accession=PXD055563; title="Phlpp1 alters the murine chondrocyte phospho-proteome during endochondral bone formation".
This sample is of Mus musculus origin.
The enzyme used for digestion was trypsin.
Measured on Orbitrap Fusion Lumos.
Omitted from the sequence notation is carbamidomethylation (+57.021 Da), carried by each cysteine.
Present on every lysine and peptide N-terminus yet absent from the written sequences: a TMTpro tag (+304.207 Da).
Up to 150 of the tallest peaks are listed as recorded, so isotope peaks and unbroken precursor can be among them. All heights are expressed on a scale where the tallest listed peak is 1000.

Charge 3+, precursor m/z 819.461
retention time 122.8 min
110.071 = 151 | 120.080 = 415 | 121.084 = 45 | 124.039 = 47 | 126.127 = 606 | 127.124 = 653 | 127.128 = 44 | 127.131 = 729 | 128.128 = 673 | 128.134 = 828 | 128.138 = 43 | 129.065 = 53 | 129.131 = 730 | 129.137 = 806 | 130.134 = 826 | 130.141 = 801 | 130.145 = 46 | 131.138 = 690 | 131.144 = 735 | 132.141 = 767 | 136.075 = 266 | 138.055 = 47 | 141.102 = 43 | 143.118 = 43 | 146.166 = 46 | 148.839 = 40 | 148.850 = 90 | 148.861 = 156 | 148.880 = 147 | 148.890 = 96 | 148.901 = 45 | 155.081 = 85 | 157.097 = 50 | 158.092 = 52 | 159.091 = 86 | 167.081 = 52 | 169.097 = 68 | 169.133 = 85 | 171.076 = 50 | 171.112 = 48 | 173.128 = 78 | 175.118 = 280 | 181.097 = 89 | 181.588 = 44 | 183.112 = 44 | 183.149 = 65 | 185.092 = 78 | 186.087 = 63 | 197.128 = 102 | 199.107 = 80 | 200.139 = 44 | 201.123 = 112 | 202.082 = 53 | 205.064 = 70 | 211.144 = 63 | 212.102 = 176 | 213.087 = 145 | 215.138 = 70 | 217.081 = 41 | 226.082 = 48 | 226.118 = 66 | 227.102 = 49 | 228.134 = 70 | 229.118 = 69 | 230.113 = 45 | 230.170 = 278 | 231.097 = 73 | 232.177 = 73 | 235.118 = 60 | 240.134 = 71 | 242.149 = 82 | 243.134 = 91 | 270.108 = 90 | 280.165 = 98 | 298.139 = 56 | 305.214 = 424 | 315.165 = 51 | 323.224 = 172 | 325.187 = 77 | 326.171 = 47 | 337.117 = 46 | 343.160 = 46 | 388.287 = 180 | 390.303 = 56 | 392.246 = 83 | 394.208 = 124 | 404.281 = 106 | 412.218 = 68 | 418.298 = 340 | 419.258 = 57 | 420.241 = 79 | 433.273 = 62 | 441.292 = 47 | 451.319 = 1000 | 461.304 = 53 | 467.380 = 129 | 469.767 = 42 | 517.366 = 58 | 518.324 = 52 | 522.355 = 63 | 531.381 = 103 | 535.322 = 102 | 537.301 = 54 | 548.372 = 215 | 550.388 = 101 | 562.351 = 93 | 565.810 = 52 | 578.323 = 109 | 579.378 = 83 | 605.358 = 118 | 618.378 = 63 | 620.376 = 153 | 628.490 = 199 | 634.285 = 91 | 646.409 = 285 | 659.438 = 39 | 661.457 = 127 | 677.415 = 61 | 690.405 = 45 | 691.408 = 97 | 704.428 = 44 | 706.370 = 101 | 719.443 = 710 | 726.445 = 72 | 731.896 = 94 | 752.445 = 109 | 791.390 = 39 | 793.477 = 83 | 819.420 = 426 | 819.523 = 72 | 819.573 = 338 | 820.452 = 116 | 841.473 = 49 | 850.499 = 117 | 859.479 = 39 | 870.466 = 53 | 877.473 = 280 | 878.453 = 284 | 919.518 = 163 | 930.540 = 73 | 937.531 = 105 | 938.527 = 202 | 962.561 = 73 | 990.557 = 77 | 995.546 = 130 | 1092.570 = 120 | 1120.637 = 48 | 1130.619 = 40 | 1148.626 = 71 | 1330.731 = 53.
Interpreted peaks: 451.319 = y1 | 579.378 = y2 | 726.445 = y3 | 841.473 = y4 | 938.527 = y5 | 469.767 = y5(2+) | 995.546 = y6 | 392.246 = b1 | 578.323 = b2 | 691.408 = b3 | 877.473 = b5 | 990.557 = b6 | 1148.626 = b8 | 562.351 = y2-NH3 | 1130.619 = b8-H2O | 1330.731 = b10-H2O | 962.561 = a6 | 1120.637 = a8 | 270.108 = int GPD | 120.080 = imm F | 159.091 = imm W | 305.214 = cleaved tag | 126.127 = tag reporter | 127.124 = tag reporter | 127.128 = tag reporter | 127.131 = tag reporter | 128.128 = tag reporter | 128.134 = tag reporter | 128.138 = tag reporter | 129.131 = tag reporter | 129.137 = tag reporter | 130.134 = tag reporter | 130.141 = tag reporter | 130.145 = tag reporter | 131.138 = tag reporter | 131.144 = tag reporter | 132.141 = tag reporter | 121.084 = imm F iso1
Proposed peptide: SWIEGLTGLSIGPDFQK
Est. probability: 99%
PTMs: only the fixed ones
Formula: C101[13C]14H180N22[15N]4O32
Calculated monoisotopic mass: 2455.3608 Da
Share of listed intensity explained: 52%
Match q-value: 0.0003
Precursor neutral mass: 2455.361 Da